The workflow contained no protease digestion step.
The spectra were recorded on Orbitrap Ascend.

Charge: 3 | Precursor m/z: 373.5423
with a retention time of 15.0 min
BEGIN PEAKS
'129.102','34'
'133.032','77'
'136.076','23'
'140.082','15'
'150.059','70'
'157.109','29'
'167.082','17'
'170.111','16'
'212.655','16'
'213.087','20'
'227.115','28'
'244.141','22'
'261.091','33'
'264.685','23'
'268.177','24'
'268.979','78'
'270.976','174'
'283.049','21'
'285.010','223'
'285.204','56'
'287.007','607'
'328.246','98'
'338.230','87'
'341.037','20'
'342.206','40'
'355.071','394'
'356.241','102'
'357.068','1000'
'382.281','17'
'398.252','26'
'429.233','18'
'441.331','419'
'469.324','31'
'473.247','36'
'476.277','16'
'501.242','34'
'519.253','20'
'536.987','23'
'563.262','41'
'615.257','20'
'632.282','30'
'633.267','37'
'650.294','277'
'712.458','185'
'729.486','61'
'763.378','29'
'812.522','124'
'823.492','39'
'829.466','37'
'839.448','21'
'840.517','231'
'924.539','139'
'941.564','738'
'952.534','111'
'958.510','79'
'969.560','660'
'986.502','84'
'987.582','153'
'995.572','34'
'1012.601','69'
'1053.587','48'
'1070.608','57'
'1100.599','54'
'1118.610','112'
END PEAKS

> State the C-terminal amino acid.
Methionine, written M.

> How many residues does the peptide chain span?
Number of residues: 9.

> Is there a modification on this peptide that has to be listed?
Modifications to report: none.

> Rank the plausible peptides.
RKALSRQEM (99%)

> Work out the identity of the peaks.
y1 150.059
b3-NH3 2+ 170.111
y2-H2O 261.091
b2-NH3 268.177
b2 285.204
a3 328.246
b3-H2O 338.230
b3 356.241
a4 441.331
b4 469.324
y8-NH3 2+ 473.247
b8-H2O 2+ 476.277
int. SRQE 501.242
y4 563.262
y5-H2O 632.282
y5-NH3 633.267
y5 650.294
b6 712.458
y6 763.378
a7 812.522
b7-NH3 823.492
b7 840.517
a8 941.564
b8-NH3 952.534
b8 969.560
p 1118.610

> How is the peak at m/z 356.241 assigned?
The ion at m/z 356.241 is b3, corresponding to the first 3 residues (RKA), charge 1+.

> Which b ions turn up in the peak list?
b2, b3, b4, b6, b7 and b8.